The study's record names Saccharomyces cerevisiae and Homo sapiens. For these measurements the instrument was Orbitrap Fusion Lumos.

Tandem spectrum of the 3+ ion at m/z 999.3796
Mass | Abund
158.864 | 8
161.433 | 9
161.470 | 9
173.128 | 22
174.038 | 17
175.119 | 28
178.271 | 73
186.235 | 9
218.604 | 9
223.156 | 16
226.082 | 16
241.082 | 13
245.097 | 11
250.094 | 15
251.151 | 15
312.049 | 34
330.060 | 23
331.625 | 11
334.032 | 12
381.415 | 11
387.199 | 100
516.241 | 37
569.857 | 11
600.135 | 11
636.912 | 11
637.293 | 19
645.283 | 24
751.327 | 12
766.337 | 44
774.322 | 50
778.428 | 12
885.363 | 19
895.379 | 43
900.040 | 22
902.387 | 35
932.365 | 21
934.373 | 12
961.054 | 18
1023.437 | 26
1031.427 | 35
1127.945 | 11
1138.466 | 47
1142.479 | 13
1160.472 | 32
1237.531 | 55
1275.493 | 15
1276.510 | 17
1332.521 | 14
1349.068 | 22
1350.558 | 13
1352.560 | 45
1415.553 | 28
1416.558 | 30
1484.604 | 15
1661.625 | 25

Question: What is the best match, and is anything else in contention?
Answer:
- HIQEEEEQDVDMT[+79.9663]GDEEQEEEPDR (near certain)

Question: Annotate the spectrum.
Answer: {"175.119": "y1", "387.199": "y3", "516.241": "y4", "645.283": "y5", "774.322": "y6", "902.387": "y7", "1031.427": "y8", "1160.472": "y9", "1275.493": "y10", "1332.521": "y11", "251.151": "b2", "637.293": "b5", "766.337": "b6", "895.379": "b7", "1023.437": "b8", "1138.466": "b9", "1237.531": "b10", "1352.560": "b11", "885.363": "y7-17", "1415.553": "y12-98", "1661.625": "y14-98", "934.373": "b16-98^2", "223.156": "a2", "1276.510": "y10 iso1", "1416.558": "y12-98 iso1"}

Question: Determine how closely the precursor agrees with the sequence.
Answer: The calculated m/z is 999.3802, so the error is -0.6 ppm.

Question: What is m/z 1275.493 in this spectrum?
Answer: Ion: y10. m/z: 1275.493. Corresponds to the last 10 residues (DEEQEEEPDR), charge 1+.

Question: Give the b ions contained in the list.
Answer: b2, b5, b6, b7, b8, b9, b10 and b11.

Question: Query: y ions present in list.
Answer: y1, y3, y4, y5, y6, y7, y8, y9, y10 and y11.